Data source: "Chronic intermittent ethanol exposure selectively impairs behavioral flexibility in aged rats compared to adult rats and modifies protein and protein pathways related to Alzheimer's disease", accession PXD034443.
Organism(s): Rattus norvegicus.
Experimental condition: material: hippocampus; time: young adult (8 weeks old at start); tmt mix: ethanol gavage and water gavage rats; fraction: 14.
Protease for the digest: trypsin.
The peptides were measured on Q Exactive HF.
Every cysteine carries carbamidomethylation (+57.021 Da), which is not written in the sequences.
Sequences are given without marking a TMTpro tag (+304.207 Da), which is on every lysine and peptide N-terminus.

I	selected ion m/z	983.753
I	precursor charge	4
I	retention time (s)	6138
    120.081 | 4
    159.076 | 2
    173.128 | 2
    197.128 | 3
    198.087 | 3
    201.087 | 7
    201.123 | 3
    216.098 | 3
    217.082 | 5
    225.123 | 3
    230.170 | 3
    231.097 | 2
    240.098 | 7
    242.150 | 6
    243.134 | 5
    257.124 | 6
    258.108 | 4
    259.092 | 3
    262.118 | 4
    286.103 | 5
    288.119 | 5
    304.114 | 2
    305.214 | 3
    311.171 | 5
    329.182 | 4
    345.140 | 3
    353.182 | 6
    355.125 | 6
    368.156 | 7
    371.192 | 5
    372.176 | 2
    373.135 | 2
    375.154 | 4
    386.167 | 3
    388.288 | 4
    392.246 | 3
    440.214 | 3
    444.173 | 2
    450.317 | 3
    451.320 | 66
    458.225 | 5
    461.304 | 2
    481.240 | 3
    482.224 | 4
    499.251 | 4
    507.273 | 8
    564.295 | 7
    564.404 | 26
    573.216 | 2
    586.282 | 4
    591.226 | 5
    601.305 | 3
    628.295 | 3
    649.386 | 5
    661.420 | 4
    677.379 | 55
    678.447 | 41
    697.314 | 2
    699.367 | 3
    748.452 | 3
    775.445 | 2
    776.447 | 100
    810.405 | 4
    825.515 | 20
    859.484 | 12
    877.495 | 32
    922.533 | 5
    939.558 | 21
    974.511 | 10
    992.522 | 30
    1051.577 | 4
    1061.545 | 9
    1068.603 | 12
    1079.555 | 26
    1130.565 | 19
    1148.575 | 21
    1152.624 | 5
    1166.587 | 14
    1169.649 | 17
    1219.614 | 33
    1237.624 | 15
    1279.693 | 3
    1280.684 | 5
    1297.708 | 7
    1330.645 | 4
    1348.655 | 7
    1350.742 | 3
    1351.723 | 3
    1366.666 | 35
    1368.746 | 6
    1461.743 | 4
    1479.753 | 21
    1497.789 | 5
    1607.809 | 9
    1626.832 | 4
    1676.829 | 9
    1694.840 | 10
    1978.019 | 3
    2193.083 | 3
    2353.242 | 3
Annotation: y1 +K = 451.320, y2 +I = 564.404, y3 +N = 678.447, y4 +F = 825.515, y5 +N = 939.558, y6 +E = 1068.603, y7 +T = 1169.649, y8 +Q = 1297.708, y9 +A = 1368.746, y10 +E = 1497.789, y11 +E = 1626.832, b1 +S = 392.246, b2 +D = 507.273, b3 +G = 564.295, b4 +L = 677.379, b5 +V = 776.447, b6 +T = 877.495, b7 +D = 992.522, b8 +S = 1079.555, b9 +S = 1166.587, b10 +A = 1237.624, b11 +E = 1366.666, b12 +L = 1479.753, b13 +Q = 1607.809, b14 +S = 1694.840, b18 = 2193.083, y3-NH3 = 661.420, y5-NH3 = 922.533, y6-NH3 = 1051.577, y7-NH3 = 1152.624, y8-H2O = 1279.693, y8-NH3 = 1280.684, y9-H2O = 1350.742, y9-NH3 = 1351.723, y14-H2O = 1978.019, b6-H2O = 859.484, b7-H2O = 974.511, b8-H2O = 1061.545, b9-H2O = 1148.575, b10-H2O = 1219.614, b11-H2O = 1348.655, b12-H2O = 1461.743, b14-H2O = 1676.829, a4 = 649.386, a5 = 748.452, internal SA = 159.076, internal VT-CO = 173.128, internal QS-H2O = 198.087, internal AE = 201.087, internal VT = 201.123, internal QS = 216.098, internal TD = 217.082, internal EL-H2O = 225.123, internal TE = 231.097, internal EQ-H2O = 240.098, internal LQ = 242.150, internal EL = 243.134, internal QQ = 257.124, internal EQ = 258.108, internal EE = 259.092, internal NF = 262.118, internal TDS-H2O = 286.103, internal SAE = 288.119, internal TDS = 304.114, internal LQS-H2O = 311.171, internal LQS = 329.182, internal TEN = 345.140, internal ELQ-H2O = 353.182, internal EQQ-H2O = 368.156, internal ELQ = 371.192, internal LEE = 372.176, internal EQQ = 386.167, internal ELQS = 458.225, internal LEQQ = 499.251, F immonium = 120.081, tag ion = 305.214
Ranking:
1) SDGLVTDSSAELQSLEQQLEEAQTENFNIK (99%)
Modifications: only the fixed ones | Monoisotopic mass: 3930.9831 Da | Intensity explained: 90% | Bonds covered: 26 of 29 | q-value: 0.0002 | Taxon: Rattus norvegicus | Precursor neutral mass: 3930.983 Da